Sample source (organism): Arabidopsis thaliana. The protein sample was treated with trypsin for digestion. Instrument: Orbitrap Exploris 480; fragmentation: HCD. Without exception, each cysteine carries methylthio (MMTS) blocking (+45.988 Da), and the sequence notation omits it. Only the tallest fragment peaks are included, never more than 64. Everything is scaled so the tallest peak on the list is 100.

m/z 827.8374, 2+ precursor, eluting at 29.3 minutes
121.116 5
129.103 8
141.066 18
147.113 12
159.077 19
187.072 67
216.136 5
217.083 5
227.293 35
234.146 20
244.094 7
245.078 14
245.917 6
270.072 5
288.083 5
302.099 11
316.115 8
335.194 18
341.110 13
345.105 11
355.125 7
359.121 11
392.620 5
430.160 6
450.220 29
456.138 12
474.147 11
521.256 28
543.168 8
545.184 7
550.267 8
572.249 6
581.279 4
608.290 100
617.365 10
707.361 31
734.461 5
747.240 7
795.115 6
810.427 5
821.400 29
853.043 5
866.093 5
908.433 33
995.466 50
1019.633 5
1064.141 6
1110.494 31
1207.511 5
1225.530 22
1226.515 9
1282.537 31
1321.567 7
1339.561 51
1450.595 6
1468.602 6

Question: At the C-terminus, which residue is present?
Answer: Lysine [K].

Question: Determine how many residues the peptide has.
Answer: The peptide has 17 residues.

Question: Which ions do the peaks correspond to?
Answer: 147.113 y1 +K, 234.146 y2 +S, 335.194 y3 +T, 450.220 y4 +D, 521.256 y5 +A, 608.290 y6 +S, 707.361 y7 +V, 821.400 y8 +N, 908.433 y9 +S, 995.466 y10 +S, 1110.494 y11 +D, 1225.530 y12 +D, 1282.537 y13 +G, 1339.561 y14 +G, 1468.602 y15 +E, 187.072 b2 +AD, 316.115 b3 +E, 430.160 b5 +GG, 545.184 b6 +D, 747.240 b8 +DS, 129.103 y1-H2O, 216.136 y2-H2O, 1207.511 y12-H2O, 1321.567 y14-H2O, 1450.595 y15-H2O, 355.125 b4-H2O, 159.077 a2, 217.083 int DT, 244.094 int EGG, 245.078 int DE, 288.083 int GDD, 302.099 int DEG, 345.105 int GGDD, 359.121 int DEGG

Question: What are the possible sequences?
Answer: ADEGGDDSSNVSADTSK
Conf.: very high, 99%

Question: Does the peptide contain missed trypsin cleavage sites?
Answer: None were missed.

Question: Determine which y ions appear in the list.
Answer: y1, y2, y3, y4, y5, y6, y7, y8, y9, y10, y11, y12, y13, y14 and y15.